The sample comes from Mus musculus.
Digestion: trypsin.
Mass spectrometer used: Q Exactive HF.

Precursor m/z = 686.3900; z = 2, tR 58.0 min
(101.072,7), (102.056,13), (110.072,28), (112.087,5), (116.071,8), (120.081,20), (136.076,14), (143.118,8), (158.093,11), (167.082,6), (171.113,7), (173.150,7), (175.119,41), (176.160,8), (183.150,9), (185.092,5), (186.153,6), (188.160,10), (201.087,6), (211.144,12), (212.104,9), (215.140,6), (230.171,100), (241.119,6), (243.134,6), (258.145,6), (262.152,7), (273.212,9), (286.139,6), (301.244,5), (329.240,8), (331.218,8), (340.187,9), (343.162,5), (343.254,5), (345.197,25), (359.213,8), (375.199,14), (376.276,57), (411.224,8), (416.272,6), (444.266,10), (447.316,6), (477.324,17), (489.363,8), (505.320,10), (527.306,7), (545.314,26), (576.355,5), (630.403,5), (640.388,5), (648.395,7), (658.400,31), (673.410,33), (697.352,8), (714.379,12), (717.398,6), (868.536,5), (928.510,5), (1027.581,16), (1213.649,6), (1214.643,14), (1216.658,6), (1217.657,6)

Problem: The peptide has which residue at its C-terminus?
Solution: Residue: arginine (R).

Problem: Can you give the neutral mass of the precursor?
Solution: In daltons, 1370.765, from (m/z − 1.00728) × 2.

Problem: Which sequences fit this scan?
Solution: (+229.16)-DVTLPLEAER (high, 99%)

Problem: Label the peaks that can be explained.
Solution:
- immonium E, 102.056
- immonium R-NH3, 112.087
- y1-NH3, 158.093
- y1, 175.119
- tag ion, 230.171
- PLE internal, 340.187
- b1, 345.197
- y3, 375.199
- PLEA internal, 411.224
- a2, 416.272
- b2, 444.266
- b3-H2O, 527.306
- b3, 545.314
- a4, 630.403
- b4-H2O, 640.388
- b4, 658.400
- y6-NH3, 697.352
- y6, 714.379
- b6, 868.536
- y8, 928.510
- y9, 1027.581

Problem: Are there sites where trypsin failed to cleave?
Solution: No.

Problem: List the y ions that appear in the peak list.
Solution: y1, y3, y6, y8 and y9.

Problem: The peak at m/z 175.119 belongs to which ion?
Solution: That's y1 at m/z 175.119, in other words the last residue (R), charge 1+.